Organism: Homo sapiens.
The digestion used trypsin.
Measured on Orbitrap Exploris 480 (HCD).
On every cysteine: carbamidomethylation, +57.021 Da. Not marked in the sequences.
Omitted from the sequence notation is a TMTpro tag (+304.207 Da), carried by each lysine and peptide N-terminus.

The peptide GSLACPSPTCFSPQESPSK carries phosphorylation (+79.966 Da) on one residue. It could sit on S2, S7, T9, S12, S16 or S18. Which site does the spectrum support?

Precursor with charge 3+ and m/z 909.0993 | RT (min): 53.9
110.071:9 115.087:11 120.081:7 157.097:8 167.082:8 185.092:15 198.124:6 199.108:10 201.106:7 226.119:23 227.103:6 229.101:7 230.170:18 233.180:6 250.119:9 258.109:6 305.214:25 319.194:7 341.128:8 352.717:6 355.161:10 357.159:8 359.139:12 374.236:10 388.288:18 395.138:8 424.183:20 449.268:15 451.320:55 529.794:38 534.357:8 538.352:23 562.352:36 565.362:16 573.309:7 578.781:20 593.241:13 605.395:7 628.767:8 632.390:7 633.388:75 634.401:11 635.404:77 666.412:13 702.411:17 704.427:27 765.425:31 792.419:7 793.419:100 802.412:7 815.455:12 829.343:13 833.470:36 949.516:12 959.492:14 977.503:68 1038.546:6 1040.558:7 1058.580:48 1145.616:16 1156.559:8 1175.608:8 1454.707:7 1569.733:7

Placement on S16 fits y2 at 538.352 and y3 at 635.404; placement on S18 does not. There is a fit between y7 2+ at 578.781, y7 at 1156.559 and b12 at 1569.733 and S16, and none between y7 2+ at 578.781, y7 at 1156.559 and b12 at 1569.733 and S12. The evidence from y7 2+ at 578.781, y7 at 1156.559 and b9 at 1175.608 fits S16 and not T9. The modification is placed on S16, which gives GSLACPSPTCFSPQES(+79.97)PSK.

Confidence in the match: 0.99
Assigned peaks: 120.081: imm F, 157.097: PS-CO internal, 167.082: PS-H2O internal, 185.092: PS internal, 198.124: PQ-CO internal, 199.108: PT internal, 226.119: PQ internal, 258.109: QE internal, 305.214: intact tag, 341.128: PTC-H2O internal, 352.717: y4-H3PO4 2+, 355.161: PQE internal, 359.139: PTC internal, 395.138: CFS internal, 449.268: b2, 451.320: y1, 529.794: y7-H3PO4 2+, 534.357: a3, 538.352: y2, 562.352: b3, 573.309: y8-H3PO4 2+, 578.781: y7 2+, 593.241: PTCFS internal, 605.395: a4, 633.388: b4, 635.404: y3, 704.427: y4-H3PO4, 765.425: a5, 793.419: b5, 833.470: y5-H3PO4, 959.492: b7-H2O, 977.503: b7, 1058.580: y7-H3PO4, 1145.616: y8-H3PO4, 1156.559: y7, 1175.608: b9, 1569.733: b12